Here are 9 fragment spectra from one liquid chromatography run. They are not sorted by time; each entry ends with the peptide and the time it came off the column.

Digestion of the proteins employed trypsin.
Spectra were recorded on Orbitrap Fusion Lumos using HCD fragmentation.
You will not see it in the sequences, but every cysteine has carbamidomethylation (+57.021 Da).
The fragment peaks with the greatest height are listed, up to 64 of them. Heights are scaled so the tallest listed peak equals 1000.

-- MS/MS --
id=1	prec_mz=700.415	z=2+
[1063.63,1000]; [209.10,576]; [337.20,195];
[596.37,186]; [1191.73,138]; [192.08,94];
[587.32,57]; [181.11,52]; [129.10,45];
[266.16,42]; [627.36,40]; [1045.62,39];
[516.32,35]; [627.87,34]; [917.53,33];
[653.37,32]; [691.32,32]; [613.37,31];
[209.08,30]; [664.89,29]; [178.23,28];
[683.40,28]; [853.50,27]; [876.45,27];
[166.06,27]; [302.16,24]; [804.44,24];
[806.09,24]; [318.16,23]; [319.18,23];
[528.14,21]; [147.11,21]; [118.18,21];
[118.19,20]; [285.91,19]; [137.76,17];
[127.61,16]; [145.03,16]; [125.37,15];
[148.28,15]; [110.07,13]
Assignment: AHKPLSIHAQGIK
Confidence: very high, 99%
Interpreted peaks: 110.07 is immonium H; 129.10 is y1-18; 147.11 is y1; 181.11 is a2; 209.10 is b2; 266.16 is internal HK; 319.18 is b3-18; 337.20 is b3; 516.32 is y5; 596.37 is y11^2; 627.36 is b12^2; 653.37 is y6; 664.89 is y12^2; 853.50 is y8; 1045.62 is y10-18; 1063.63 is y10; 1191.73 is y11
RT (min): 29.5

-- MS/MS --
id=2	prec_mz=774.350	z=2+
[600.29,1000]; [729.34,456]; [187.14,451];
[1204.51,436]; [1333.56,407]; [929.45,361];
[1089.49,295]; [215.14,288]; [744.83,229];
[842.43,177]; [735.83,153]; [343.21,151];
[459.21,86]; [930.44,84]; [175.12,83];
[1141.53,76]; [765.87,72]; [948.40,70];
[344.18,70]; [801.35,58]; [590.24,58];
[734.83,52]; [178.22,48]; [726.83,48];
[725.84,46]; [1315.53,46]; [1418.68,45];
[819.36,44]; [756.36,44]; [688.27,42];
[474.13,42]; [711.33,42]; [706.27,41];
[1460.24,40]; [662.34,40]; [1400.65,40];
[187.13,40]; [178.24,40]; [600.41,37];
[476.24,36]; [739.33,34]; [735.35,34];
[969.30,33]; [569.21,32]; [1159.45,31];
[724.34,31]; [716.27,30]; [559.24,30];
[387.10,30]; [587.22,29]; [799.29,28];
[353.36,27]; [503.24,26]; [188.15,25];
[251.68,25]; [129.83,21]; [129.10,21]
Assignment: TLEDCSLEPCPAR
Confidence: very high, 99%
Interpreted peaks: 175.12 is y1; 187.14 is a2; 188.15 is a2 M+1; 215.14 is b2; 343.21 is y3; 344.18 is b3; 459.21 is b4; 503.24 is y4; 600.29 is y5; 706.27 is b6; 711.33 is y6-18; 729.34 is y6; 801.35 is b7-18; 819.36 is b7; 842.43 is y7; 929.45 is y8; 948.40 is b8; 1089.49 is y9; 1204.51 is y10; 1315.53 is y11-18; 1333.56 is y11
RT (min): 45.2

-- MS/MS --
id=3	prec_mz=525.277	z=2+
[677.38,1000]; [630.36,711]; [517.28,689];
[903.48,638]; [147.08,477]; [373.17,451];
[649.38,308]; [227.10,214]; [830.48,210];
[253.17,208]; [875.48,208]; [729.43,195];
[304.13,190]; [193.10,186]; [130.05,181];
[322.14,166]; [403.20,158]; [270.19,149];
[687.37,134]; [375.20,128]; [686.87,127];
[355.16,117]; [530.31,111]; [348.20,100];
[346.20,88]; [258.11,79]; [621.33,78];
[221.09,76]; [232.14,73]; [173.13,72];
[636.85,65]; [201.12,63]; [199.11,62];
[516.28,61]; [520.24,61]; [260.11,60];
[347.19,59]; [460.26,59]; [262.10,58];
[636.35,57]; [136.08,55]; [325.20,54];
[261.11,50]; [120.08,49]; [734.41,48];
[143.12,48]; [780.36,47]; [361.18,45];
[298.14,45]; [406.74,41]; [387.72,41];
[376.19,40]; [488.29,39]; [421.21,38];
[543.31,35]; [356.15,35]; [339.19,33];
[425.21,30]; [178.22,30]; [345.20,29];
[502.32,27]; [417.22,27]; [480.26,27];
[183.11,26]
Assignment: IRPYFPEQ
Confidence: very high, 99%
Interpreted peaks: 120.08 is immonium F; 130.05 is y1-17; 136.08 is immonium Y; 147.08 is y1; 199.11 is internal PE-28; 227.10 is internal PE; 253.17 is b2-17; 258.11 is y2-18; 270.19 is b2; 339.19 is b5^2; 355.16 is y3-18; 356.15 is y3-17; 373.17 is y3; 387.72 is b6^2; 502.32 is a4; 520.24 is y4; 530.31 is b4; 649.38 is a5; 677.38 is b5; 780.36 is y6; 875.48 is a7; 903.48 is b7
Likely interfering peptide: GYTVLGVEGR (2+), giving 221.09 is b2; 232.14 is y2; 322.14 is b3; 361.18 is y3; 421.21 is b4; 460.26 is y4; 517.28 is y5; 630.36 is y6; 729.43 is y7; 830.48 is y8
RT (min): 50.6

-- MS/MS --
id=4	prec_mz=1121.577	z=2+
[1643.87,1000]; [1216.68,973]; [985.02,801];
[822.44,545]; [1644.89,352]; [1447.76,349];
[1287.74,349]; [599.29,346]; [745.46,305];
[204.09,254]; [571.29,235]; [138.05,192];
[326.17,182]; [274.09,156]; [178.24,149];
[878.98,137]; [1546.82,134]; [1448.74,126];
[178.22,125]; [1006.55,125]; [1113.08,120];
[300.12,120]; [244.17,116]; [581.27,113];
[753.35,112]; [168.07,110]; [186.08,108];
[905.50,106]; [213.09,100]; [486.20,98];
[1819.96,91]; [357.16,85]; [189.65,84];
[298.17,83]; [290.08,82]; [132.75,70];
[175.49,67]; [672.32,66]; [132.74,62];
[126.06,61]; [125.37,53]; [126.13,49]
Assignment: WSPDLPVCAPITCPPPPIPK
Confidence: very high, 99%
Interpreted peaks: 213.09 is internal PD; 244.17 is y2; 300.12 is internal SPD; 326.17 is internal PDL; 357.16 is internal PVC; 486.20 is b4; 571.29 is a5; 581.27 is b5-18; 599.29 is b5; 745.46 is y7; 822.44 is y15^2; 878.98 is y16^2; 905.50 is y8; 985.02 is y18^2; 1006.55 is y9; 1113.08 is p-17^2; 1216.68 is y11; 1447.76 is y13; 1546.82 is y14; 1643.87 is y15
RT (min): 83.2

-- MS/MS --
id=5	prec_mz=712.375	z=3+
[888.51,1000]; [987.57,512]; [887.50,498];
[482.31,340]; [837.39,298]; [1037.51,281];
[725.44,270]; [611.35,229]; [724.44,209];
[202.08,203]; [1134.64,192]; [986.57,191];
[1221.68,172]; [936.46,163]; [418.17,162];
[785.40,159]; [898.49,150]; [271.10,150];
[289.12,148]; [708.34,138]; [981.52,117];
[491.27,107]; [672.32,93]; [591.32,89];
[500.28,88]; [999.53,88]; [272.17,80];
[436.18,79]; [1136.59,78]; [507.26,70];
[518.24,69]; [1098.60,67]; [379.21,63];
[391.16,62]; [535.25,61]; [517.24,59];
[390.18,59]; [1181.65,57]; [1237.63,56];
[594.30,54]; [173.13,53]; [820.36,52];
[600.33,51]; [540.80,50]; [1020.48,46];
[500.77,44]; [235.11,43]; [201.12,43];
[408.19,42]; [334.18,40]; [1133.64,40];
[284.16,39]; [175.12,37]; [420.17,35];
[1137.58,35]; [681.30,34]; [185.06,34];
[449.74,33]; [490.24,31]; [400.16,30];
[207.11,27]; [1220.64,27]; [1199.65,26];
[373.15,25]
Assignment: MRPATDILTVTVENSQGFR
Confidence: high, 90%
Interpreted peaks: 175.12 is y1; 379.21 is y3; 449.74 is b8^2; 490.24 is y4-17; 491.27 is b9-18^2; 540.80 is b10-18^2; 591.32 is b11-18^2; 594.30 is y5; 600.33 is b11^2; 672.32 is b6; 708.34 is y6; 785.40 is b7; 820.36 is y7-17; 837.39 is y7; 898.49 is b8; 936.46 is y8; 981.52 is b9-18; 999.53 is b9; 1020.48 is y9-17; 1037.51 is y9; 1098.60 is b10; 1181.65 is b11-18; 1199.65 is b11; 1237.63 is y11
RT (min): 75.1

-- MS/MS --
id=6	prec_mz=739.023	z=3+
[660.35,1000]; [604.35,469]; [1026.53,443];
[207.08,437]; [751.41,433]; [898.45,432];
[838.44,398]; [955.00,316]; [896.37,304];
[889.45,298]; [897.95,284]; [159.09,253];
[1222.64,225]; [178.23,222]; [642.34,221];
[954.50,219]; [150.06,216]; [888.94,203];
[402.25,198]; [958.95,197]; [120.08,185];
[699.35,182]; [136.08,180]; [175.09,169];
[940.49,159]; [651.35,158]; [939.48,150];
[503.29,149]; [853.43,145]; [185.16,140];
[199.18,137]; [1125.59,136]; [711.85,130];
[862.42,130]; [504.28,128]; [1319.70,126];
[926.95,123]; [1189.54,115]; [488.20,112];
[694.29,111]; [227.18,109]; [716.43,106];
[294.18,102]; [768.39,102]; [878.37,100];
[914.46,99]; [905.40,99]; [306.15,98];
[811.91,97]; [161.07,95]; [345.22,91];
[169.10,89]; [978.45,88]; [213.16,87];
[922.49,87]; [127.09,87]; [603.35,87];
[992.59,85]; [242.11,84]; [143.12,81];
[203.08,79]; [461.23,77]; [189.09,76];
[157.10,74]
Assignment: AMWGDSFTPPVSTSFTTGGLR
Confidence: very high, 99%
Interpreted peaks: 120.08 is immonium F; 159.09 is immonium W; 175.09 is a2; 189.09 is internal ST; 203.08 is b2; 294.18 is internal PPV; 402.25 is y4; 503.29 is y5; 604.35 is y6; 651.35 is y13-18^2; 660.35 is y13^2; 751.41 is y7; 838.44 is y8; 896.37 is b8; 939.48 is y9; 940.49 is y9 M+1; 1026.53 is y10; 1125.59 is y11; 1189.54 is b11; 1222.64 is y12; 1319.70 is y13
RT (min): 85.6

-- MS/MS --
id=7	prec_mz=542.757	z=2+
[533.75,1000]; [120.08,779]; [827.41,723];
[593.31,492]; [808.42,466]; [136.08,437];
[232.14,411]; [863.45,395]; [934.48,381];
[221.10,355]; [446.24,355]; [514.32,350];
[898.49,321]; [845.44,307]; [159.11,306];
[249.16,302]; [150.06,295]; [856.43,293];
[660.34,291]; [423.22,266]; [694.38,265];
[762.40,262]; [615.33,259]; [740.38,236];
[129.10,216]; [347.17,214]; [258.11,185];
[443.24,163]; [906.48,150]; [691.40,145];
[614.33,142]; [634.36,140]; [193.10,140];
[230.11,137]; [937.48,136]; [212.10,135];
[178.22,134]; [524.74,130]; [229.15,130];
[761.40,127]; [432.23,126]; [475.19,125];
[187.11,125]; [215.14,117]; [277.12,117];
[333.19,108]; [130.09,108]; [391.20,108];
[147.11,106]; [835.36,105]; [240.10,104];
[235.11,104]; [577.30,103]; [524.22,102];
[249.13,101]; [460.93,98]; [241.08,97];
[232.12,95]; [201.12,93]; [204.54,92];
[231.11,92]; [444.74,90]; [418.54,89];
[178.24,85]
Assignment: QESFFVDGR
Confidence: very high, 99%
Interpreted peaks: 120.08 is immonium F; 230.11 is a2; 232.14 is y2; 240.10 is b2-18; 241.08 is b2-17; 258.11 is b2; 347.17 is y3; 446.24 is y4; 475.19 is b4-17; 533.75 is p-18^2; 593.31 is y5; 740.38 is y6; 827.41 is y7; 835.36 is b7-18
RT (min): 51.4

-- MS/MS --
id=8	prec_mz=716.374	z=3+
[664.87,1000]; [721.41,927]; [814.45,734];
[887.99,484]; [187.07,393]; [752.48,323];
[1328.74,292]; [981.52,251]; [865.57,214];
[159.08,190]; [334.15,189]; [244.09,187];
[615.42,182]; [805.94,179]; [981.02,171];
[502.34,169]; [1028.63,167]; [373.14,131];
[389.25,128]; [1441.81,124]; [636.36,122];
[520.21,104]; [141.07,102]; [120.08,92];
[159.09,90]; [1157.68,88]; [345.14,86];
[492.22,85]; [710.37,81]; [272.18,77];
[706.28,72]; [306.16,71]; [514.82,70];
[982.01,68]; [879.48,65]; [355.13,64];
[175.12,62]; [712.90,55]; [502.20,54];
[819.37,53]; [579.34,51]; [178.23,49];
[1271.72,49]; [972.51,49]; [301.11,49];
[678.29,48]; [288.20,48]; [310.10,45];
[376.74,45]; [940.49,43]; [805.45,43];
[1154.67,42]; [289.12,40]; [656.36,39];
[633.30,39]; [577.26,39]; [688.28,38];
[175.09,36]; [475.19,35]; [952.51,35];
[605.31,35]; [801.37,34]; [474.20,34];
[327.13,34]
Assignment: GEGEFWLGNEYLHLLTLR
Confidence: very high, 99%
Interpreted peaks: 120.08 is immonium F; 159.08 is a2; 159.09 is immonium W; 175.12 is y1; 187.07 is b2; 244.09 is b3; 288.20 is y2; 301.11 is internal GNE; 345.14 is a4; 355.13 is b4-18; 373.14 is b4; 376.74 is y6^2; 389.25 is y3; 502.20 is b5-18; 502.34 is y4; 514.82 is y8^2; 579.34 is y9^2; 615.42 is y5; 636.36 is y10^2; 656.36 is y11-17^2; 664.87 is y11^2; 678.29 is a6; 688.28 is b6-18; 706.28 is b6; 710.37 is p-18^3; 712.90 is y12-17^2; 721.41 is y12^2; 752.48 is y6; 801.37 is b7-18; 805.45 is y13-18^2; 805.94 is y13-17^2; 814.45 is y13^2; 819.37 is b7; 865.57 is y7; 879.48 is y14-17^2; 887.99 is y14^2; 952.51 is y15^2; 972.51 is y16-17^2; 981.02 is y16^2; 981.52 is y16^2 M+1; 1028.63 is y8; 1157.68 is y9; 1271.72 is y10; 1328.74 is y11; 1441.81 is y12
RT (min): 95.1

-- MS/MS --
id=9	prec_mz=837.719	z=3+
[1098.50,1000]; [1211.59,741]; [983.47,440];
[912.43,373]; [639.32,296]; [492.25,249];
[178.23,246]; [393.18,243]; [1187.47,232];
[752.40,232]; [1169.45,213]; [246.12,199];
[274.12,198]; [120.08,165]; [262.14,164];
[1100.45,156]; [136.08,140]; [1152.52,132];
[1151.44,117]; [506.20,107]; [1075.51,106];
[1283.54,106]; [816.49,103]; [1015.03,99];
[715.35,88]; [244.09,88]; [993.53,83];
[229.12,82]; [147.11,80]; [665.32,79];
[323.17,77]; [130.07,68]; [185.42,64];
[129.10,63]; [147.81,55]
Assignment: SWSYGQFEDSILDACLFVMDK
Confidence: very high, 99%
Interpreted peaks: 120.08 is immonium F; 129.10 is y1-18; 136.08 is immonium Y; 147.11 is y1; 229.12 is internal LD; 246.12 is a2; 262.14 is y2; 274.12 is b2; 393.18 is y3; 492.25 is y4; 506.20 is b4-18; 639.32 is y5; 752.40 is y6; 912.43 is y7; 983.47 is y8; 1098.50 is y9; 1169.45 is b10-18; 1187.47 is b10; 1211.59 is y10; 1283.54 is b11-17
RT (min): 98.3